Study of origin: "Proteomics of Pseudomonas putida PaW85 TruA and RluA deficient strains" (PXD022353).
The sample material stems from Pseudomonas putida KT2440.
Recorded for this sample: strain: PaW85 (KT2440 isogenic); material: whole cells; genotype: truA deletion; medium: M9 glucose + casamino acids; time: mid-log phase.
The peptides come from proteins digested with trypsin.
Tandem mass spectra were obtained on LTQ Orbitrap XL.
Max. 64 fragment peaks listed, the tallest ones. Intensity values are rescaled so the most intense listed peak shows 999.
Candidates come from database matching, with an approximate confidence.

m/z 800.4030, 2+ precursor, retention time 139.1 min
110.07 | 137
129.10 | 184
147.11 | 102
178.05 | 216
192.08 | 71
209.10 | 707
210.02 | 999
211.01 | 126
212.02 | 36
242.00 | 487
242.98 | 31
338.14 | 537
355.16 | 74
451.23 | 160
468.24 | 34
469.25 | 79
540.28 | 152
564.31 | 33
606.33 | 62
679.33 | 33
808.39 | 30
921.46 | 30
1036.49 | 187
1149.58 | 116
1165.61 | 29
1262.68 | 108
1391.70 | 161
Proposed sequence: AHELIDISDGAVTMK [99%]
Monoisotopic mass: 1598.7974 Da | Intensity explained: 53% | Cleavages seen: 8 of 14 | Taxon: Pseudomonas putida | Neutral mass: 1598.791 Da | Residues the ladder does not order: A1-H2, S8-D9, G10-M14
Ions assigned: Imm-H 110.07, y1-H2O 129.10, y1 147.11, b2 209.10, b3 338.14, b4 451.23, b5 564.31, y6 606.33, b6 679.33, y8 808.39, y9 921.46, y10 1036.49, y11 1149.58, y12 1262.68, y13 1391.70